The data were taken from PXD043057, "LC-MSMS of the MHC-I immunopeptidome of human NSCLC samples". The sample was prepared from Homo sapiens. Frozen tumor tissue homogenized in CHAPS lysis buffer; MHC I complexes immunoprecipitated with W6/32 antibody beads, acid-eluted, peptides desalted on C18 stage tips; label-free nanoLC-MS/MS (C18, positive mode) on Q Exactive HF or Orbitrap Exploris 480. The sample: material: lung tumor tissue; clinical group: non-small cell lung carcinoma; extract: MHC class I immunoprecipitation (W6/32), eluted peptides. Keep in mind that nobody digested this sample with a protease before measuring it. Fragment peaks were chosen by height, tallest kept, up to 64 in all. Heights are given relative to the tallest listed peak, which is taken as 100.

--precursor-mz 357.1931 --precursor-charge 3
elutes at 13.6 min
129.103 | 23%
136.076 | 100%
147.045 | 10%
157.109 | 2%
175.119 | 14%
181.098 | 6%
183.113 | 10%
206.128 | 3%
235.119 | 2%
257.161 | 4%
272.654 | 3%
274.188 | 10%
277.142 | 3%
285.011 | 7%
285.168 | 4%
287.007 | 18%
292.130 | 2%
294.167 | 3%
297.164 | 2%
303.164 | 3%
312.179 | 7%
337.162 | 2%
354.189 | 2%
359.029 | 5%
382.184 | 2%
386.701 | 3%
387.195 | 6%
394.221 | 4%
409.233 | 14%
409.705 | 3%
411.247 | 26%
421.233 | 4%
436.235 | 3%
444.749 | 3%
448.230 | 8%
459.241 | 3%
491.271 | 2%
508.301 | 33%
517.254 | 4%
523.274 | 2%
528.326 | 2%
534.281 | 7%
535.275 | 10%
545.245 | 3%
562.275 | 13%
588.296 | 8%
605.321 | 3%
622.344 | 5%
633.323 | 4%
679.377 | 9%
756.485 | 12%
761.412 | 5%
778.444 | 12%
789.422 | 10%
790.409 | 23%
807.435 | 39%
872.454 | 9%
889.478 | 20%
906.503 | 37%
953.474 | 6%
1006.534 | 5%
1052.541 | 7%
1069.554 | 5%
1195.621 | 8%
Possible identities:
- YQRNPHRV (secure, 99%)
Modifications: none
Molecular formula: C46H72N18O12
Backbone bonds with an ion: 6 of 7
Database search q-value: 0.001
Protein match: EP300-interacting inhibitor of differentiation 2 (EID2, Q8N6I1)
Residues: 196-203
Observed mass: 1068.557 Da
Residues whose order the peaks leave open: R7-V8
Interpreted peaks: 136.076 is imm(Y); 206.128 is y3 2+; 235.119 is internal PH; 257.161 is y2-NH3; 274.188 is y2; 285.168 is internal QR; 292.130 is b2; 294.167 is internal HR; 303.164 is y5-NH3 2+; 394.221 is y3-NH3; 411.247 is y3; 448.230 is b3; 491.271 is y4-NH3; 508.301 is y4; 534.281 is a4; 545.245 is b4-NH3; 562.275 is b4; 605.321 is y5-NH3; 622.344 is y5; 761.412 is y6-NH3; 778.444 is y6; 889.478 is y7-NH3; 906.503 is y7